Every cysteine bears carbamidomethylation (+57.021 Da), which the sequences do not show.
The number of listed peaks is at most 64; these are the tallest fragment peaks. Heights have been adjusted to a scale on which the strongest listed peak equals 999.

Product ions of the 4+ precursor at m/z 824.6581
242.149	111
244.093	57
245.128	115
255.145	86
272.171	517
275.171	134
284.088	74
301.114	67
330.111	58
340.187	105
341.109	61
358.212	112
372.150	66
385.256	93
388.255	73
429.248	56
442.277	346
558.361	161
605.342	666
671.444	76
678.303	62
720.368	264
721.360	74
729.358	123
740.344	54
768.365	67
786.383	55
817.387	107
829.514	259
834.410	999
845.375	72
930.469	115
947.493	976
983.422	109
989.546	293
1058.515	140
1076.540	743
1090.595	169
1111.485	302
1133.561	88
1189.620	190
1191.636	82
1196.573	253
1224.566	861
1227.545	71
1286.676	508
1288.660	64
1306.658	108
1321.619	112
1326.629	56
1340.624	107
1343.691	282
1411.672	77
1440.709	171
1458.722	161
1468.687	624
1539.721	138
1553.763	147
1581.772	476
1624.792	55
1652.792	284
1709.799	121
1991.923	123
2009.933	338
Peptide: LQDQTVEHCLPFLAGQDGPLELNDYGLPR
Estimated confidence: very strong, 99%
Competing matches: none
PTMs: only the fixed ones
Molecular formula: C145H223N39O47S
Species: Sordaria macrospora
Annotated peaks: {"242.15": "b2", "244.09": "internal-QD", "245.13": "internal-PF", "255.15": "y2-NH3", "272.17": "y2", "301.11": "internal-GQD", "340.19": "internal-PLE", "358.21": "internal-LPF", "372.15": "internal-QDQ", "385.26": "y3", "429.25": "internal-PFLA", "442.28": "y4", "605.34": "y5", "720.37": "y6", "817.39": "y7-NH3", "834.41": "y7", "930.47": "y8-NH3", "947.49": "y8", "1076.54": "y9", "1111.49": "b9", "1189.62": "y10", "1196.57": "a10", "1224.57": "b10", "1286.68": "y11", "1321.62": "b11", "1343.69": "y12", "1440.71": "y13-H2O", "1458.72": "y13", "1468.69": "b12", "1581.77": "b13", "1991.92": "b18-H2O", "2009.93": "b18"}
Apparently also in the isolation window: DTM[Oxidation]LTEASLGMDTTCGTLGLIGAK (3+, m/z 824.73): y3 275.17, y4 388.26, y6 558.36, y7 671.44, y9 829.51, y10 989.55, y11 1090.60, y12 1191.64, y13 1306.66

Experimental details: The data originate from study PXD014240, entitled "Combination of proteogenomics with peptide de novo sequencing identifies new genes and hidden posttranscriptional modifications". Organism: Sordaria macrospora. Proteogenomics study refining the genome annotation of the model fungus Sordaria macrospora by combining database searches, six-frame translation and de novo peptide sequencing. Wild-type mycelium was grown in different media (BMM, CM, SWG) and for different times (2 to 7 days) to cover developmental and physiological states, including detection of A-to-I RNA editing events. Protein cleavage by trypsin.